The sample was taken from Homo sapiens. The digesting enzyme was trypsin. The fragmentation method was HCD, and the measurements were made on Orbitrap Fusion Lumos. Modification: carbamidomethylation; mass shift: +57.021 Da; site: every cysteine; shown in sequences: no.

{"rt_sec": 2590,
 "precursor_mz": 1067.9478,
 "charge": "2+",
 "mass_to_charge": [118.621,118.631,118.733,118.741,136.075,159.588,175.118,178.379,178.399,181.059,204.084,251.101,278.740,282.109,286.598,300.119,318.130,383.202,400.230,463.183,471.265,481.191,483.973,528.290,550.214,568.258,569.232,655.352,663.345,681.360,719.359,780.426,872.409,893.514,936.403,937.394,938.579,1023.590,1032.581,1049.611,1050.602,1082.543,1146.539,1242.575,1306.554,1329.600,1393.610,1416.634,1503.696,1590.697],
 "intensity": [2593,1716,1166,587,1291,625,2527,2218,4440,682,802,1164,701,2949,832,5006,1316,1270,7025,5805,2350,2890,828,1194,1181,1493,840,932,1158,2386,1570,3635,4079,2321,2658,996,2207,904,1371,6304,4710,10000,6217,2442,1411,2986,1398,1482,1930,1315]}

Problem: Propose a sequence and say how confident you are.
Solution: [Acetyl]-TSSYSSSSCPLGCTM[Oxidation]APGAR
Confidence: 99%

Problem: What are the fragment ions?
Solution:
* 175.118 = y1
* 400.230 = y4
* 471.265 = y5
* 719.359 = y7
* 936.403 = y9
* 1146.539 = y11
* 1306.554 = y12
* 1393.610 = y13
* 318.130 = b3
* 481.191 = b4
* 383.202 = y4-NH3
* 655.352 = y7-CH4SO
* 872.409 = y9-CH4SO
* 1082.543 = y11-CH4SO
* 1242.575 = y12-CH4SO
* 1329.600 = y13-CH4SO
* 1416.634 = y14-CH4SO
* 1590.697 = y16-CH4SO
* 300.119 = b3-H2O
* 463.183 = b4-H2O
* 550.214 = b5-H2O
* 136.075 = imm. Y